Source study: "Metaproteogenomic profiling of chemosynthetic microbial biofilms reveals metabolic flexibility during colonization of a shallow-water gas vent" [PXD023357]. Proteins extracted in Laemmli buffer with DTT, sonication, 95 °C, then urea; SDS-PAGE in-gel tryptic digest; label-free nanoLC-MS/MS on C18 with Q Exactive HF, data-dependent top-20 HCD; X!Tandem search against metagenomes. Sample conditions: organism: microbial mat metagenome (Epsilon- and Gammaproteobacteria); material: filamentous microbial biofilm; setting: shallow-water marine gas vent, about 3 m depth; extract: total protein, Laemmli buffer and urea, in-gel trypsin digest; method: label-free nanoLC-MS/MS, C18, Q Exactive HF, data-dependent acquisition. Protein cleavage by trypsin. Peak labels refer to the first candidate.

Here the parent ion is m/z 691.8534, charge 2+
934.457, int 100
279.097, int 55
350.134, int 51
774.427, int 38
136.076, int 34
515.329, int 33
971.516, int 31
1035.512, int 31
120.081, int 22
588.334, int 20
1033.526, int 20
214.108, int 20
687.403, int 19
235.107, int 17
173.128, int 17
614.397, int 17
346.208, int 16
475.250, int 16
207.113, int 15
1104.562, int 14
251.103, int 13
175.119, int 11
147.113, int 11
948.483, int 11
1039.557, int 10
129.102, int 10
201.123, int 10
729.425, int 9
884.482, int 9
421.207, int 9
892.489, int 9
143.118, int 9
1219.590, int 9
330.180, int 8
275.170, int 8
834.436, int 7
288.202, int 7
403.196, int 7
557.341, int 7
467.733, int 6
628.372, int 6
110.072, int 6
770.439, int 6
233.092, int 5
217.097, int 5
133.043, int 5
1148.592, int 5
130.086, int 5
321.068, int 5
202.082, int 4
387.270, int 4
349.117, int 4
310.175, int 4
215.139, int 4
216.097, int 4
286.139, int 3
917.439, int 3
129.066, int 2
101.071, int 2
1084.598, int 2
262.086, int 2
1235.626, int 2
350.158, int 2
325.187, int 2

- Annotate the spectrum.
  [(147.113, "y1"), (275.170, "y3"), (346.208, "y4"), (475.250, "y5"), (588.334, "y6"), (687.403, "y7"), (834.436, "y8"), (948.483, "y9"), (1035.512, "y10"), (1148.592, "y11"), (1235.626, "y12"), (235.107, "b2"), (129.102, "y1-H2O"), (130.086, "y1-NH3"), (201.123, "y2-NH3"), (770.439, "y8-CH4SO"), (884.482, "y9-CH4SO"), (971.516, "y10-CH4SO"), (1084.598, "y11-CH4SO"), (217.097, "b2-H2O"), (330.180, "b3-H2O"), (207.113, "a2"), (349.117, "int(SNM(+15.99))"), (120.081, "Imm-F")]

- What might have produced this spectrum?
  FSISNM(+15.99)VIEAGAK (prob. 99%)

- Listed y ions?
  y1, y3, y4, y5, y6, y7, y8, y9, y10, y11 and y12.

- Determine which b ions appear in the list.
  b2.